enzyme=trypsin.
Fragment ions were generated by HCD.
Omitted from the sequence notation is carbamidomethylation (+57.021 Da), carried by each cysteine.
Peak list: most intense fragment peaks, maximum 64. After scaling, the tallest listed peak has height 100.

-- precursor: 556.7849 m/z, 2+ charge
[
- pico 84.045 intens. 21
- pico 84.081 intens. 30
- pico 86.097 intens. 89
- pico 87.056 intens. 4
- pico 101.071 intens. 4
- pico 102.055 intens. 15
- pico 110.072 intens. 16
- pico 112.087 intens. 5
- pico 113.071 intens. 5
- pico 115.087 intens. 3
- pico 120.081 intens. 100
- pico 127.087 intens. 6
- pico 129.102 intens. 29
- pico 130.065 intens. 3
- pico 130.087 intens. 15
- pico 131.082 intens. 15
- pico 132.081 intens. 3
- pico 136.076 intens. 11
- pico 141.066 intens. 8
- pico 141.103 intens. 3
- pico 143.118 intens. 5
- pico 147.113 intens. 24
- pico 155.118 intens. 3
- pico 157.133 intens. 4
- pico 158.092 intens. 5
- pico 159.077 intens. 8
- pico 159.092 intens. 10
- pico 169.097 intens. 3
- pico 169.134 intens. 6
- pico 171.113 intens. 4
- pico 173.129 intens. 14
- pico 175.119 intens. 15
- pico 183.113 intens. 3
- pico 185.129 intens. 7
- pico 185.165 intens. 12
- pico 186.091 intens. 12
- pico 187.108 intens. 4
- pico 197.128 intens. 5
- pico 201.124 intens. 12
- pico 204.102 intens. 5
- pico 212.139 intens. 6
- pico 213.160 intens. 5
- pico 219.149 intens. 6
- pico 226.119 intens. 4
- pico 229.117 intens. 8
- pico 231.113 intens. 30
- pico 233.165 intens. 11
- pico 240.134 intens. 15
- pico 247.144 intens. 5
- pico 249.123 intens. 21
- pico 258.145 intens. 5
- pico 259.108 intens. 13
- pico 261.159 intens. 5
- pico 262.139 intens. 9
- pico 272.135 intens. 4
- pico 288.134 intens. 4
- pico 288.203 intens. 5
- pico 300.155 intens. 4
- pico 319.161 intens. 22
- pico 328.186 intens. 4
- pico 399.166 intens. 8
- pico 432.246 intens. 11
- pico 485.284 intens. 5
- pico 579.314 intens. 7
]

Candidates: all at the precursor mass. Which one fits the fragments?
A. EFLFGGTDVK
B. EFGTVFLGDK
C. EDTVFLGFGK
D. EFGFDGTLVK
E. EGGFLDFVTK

Choose B, EFGTVFLGDK. Matched b and y ion counts: 1 for A, 5 for B, 2 for C, 1 for D and 1 for E.

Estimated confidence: firm, 99%
Annotation: 84.045 [imm. E-18], 84.081 [imm. K-17], 86.097 [imm. L/I], 102.055 [a1], 120.081 [imm. F], 129.102 [y1-18], 130.087 [y1-17], 131.082 [internal-GT-28], 141.066 [internal-GT-18], 143.118 [internal-LG-28], 147.113 [y1], 159.077 [internal-GT], 171.113 [internal-LG], 173.129 [internal-TV-28], 183.113 [internal-TV-18], 201.124 [internal-TV], 219.149 [internal-VF-28], 233.165 [internal-FL-28], 240.134 [internal-GTV-18], 247.144 [internal-VF], 249.123 [a2], 258.145 [internal-GTV], 259.108 [b2-18], 261.159 [internal-FL], 262.139 [y2], 319.161 [y3], 432.246 [y4], 579.314 [y5]